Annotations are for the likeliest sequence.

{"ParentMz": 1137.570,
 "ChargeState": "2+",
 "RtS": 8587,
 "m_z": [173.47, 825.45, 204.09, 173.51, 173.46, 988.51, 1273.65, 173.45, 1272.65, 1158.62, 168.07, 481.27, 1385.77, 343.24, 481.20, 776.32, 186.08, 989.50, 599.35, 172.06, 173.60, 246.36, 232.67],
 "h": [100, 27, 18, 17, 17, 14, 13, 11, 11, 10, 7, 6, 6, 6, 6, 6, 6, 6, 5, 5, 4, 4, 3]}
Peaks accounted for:
343.24: y3
599.35: y6
825.45: y8
988.51: y9
1158.62: y11
1272.65: y12
1385.77: y13
776.32: b7
1273.65: y12 isotope
Proposed peptide: DGTVLC[+58.0055]ELINGLYPEGQAPVK
Probability: 90%
Modified residues: carboxymethylation on C6
Molecular formula: C100H160N24O34S
Monoisotopic mass: 2273.1249 Da
Cleavages seen: 8 of 20
Measured neutral mass: 2273.125 Da

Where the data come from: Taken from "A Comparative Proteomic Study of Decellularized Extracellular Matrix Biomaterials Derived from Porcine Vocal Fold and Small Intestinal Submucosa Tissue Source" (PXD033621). The sample derives from Sus scrofa. The sample: material: vocal fold; treatment: decellularized. Enzymatic digestion was performed using trypsin. Recorded on Orbitrap Fusion.